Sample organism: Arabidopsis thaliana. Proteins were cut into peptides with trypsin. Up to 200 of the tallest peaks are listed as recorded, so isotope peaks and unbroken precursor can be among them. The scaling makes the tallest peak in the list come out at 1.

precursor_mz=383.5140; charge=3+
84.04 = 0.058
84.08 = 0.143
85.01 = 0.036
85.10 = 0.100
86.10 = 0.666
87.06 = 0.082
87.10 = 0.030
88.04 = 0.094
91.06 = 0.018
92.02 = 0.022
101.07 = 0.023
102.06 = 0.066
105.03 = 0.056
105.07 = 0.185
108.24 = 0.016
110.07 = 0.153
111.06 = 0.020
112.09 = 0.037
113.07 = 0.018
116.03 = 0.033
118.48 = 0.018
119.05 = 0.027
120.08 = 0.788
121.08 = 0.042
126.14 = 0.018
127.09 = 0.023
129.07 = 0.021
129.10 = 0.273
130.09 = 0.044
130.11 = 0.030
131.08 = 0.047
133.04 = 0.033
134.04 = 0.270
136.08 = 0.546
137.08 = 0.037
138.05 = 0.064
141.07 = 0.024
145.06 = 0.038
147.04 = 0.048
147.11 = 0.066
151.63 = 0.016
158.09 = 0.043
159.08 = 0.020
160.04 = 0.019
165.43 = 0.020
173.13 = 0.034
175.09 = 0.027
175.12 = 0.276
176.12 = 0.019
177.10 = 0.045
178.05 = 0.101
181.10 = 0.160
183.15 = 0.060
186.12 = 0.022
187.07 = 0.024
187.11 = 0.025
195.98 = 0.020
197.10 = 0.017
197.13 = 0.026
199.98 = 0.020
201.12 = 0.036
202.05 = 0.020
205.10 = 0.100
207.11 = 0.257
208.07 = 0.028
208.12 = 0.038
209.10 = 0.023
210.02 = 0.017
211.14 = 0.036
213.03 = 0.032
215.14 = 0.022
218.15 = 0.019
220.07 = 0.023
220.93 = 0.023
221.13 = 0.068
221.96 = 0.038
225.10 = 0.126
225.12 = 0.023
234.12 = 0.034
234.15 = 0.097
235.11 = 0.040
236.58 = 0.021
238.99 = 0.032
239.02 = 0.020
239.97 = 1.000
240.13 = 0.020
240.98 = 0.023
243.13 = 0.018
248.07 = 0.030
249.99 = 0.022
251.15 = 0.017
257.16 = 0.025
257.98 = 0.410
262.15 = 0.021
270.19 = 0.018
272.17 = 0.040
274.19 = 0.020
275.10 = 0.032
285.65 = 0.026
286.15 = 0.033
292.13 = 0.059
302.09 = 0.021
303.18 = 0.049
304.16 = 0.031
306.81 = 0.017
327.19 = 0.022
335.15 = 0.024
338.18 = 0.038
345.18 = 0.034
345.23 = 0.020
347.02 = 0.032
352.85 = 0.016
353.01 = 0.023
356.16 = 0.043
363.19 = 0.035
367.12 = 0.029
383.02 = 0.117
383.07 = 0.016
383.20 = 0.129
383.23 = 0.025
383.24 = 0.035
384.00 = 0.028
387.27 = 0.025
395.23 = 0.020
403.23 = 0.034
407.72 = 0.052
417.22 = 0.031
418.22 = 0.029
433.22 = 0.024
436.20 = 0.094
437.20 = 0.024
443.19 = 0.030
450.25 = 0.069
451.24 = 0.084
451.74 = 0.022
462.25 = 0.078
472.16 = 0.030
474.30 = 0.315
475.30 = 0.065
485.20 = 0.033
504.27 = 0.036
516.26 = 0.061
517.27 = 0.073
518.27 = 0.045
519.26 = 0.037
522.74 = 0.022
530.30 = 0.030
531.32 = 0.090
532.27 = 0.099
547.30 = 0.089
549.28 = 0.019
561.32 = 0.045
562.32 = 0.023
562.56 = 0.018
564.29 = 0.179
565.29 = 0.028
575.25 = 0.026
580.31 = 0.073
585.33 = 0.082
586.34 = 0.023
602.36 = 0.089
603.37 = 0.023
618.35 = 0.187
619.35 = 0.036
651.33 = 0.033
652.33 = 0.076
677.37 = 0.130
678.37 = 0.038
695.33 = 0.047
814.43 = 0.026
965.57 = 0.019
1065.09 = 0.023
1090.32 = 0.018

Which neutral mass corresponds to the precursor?
Taking the proton mass 1.00728 off the m/z and then multiplying by 3 gives 1147.520 Da.

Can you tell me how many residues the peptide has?
It has 9 residues.

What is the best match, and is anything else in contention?
SC(+57.02)SHLNFQR 0.99

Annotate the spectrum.
84.04: imm(Q-NH3), 86.10: imm(L/I), 87.06: imm(N), 87.10: imm(L/I) 13C, 101.07: imm(Q), 110.07: imm(H), 112.09: imm(R-NH3), 120.08: imm(F), 121.08: imm(F) 13C, 133.04: imm(C(cam)), 158.09: y1-NH3, 175.12: y1, 176.12: y1 13C, 220.07: a2, 236.58: b4^2, 248.07: b2, 286.15: y2-NH3, 303.18: y2, 338.18: int(SHL), 407.72: y6^2, 433.22: y3-NH3, 450.25: y3, 451.24: y7^2, 451.74: y7^2 13C, 472.16: b4, 522.74: y8-NH3^2, 564.29: y4, 565.29: y4 13C, 677.37: y5, 678.37: y5 13C, 814.43: y6

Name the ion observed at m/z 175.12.
m/z 175.12, ion y1, the last residue (R), charge 1+.

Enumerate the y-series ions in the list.
y1, y2, y3, y4, y5, y6 and y7.